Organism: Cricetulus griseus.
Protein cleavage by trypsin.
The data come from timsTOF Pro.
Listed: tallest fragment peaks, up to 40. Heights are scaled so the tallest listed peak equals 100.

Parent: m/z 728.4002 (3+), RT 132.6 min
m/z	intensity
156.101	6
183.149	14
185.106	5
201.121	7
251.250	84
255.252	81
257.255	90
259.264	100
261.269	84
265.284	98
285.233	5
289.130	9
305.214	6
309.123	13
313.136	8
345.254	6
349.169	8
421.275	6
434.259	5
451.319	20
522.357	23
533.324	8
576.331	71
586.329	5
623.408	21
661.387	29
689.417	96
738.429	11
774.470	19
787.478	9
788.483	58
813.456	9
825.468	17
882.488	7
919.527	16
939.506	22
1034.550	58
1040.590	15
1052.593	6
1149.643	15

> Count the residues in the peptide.
Number of residues: 16.

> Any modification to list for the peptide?
The answer is yes: a TMTpro tag on the N-terminus and a TMTpro tag on K16.

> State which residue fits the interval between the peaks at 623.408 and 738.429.
Spacing 115.021 -> aspartate (D), residue mass 115.027.

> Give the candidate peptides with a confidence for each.
(+304.21)-GVDIVMDPLGGSDTAK(+304.21)
Posterior probability: 99%
Lower-ranked matches: none

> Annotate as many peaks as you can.
y1 +K(+304.21) 451.319
y2 +A 522.357
y3 +T 623.408
y4 +D 738.429
y5 +S 825.468
y6 +G 882.488
y7 +G 939.506
y8 +L 1052.593
y9 +P 1149.643
b3 +(+304.21)-GVD 576.331
b4 +I 689.417
b5 +V 788.483
b6 +M 919.527
b7 +D 1034.550
intact tag 305.214

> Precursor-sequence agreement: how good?
Calculated m/z: 728.4006; error: -0.6 ppm.

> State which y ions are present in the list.
y1, y2, y3, y4, y5, y6, y7, y8 and y9.

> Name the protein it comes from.
Synaptic vesicle membrane protein VAT-1 homolog (A0A8C2LCW7), residues 269 to 284 (not unique: other genes encoding it, 3).